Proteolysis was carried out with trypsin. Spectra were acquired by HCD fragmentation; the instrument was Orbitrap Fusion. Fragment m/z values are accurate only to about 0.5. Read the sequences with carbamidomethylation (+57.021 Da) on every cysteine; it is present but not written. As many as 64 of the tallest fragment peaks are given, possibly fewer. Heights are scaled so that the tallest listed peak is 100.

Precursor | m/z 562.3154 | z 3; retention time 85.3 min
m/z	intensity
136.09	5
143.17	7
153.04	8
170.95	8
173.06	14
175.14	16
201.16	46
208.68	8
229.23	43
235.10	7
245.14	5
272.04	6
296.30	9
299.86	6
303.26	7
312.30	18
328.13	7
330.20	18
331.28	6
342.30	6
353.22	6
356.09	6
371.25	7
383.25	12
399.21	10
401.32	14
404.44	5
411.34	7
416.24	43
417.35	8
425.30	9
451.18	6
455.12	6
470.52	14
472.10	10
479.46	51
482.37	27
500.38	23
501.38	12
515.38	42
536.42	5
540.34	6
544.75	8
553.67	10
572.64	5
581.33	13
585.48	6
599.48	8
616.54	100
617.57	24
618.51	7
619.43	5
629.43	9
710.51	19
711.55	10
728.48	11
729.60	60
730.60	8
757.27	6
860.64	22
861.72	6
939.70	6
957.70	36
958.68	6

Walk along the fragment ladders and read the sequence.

The precursor ion at m/z 562.3154 carries charge 3+, so its neutral mass is 1683.924 Da.

Take water plus a proton (19.018) as the start and read the y series from the C-terminus:
y1 175.14: +156.12 = R
y2 303.26: +128.12 = K/Q
y3 416.24: +112.98 = L/I
y4 515.38: +99.14 = V
y5 616.54: +101.16 = T
y6 729.60: +113.06 = L/I
y7 860.64: +131.04 = M
y8 957.70: +97.06 = P
The last y ion falls 727.23 short of MH+, which corresponds to unidentified residues

Reading the b ions from the N-terminus, with a proton (1.007) as the start:
b2 229.23: +228.22 = possibly D + L/I, or E + V, or M + P, or N + N (order not shown)
b3 330.20: +100.97 = T
b5 500.38: +170.18 = possibly A + V, or G + L/I (order not shown)
b7 728.48: +228.10 = possibly D + L/I, or E + V, or M + P, or N + N (order not shown)

From these steps alone: <gap 228.22>T<gap 170.18><gap 228.10>PMLTVL(K/Q)R. Mass does not tell L from I, so L stands for either.

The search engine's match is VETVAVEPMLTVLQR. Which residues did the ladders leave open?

The gap of 228.22 is VE, calculated 228.111.
The gap of 170.18 is VA, calculated 170.106.
The gap of 228.10 is VE, calculated 228.111.
Whole peptide: calculated 1683.923 Da, measured 1683.924.

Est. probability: 0.99
Annotated peaks: 175.14 y1, 201.16 a2, 208.68 y3 2+, 229.23 b2, 303.26 y2, 312.30 b3-H2O, 330.20 b3, 401.32 a4, 404.44 b8-H2O 2+, 411.34 b4-H2O, 416.24 y3, 417.35 y3 13C, 479.46 y8 2+, 482.37 b5-H2O, 500.38 b5, 515.38 y4, 581.33 b6-H2O, 616.54 y5, 617.57 y5 13C, 710.51 b7-H2O, 728.48 b7, 729.60 y6, 730.60 y6 13C, 860.64 y7, 861.72 y7 13C, 957.70 y8, 958.68 y8 13C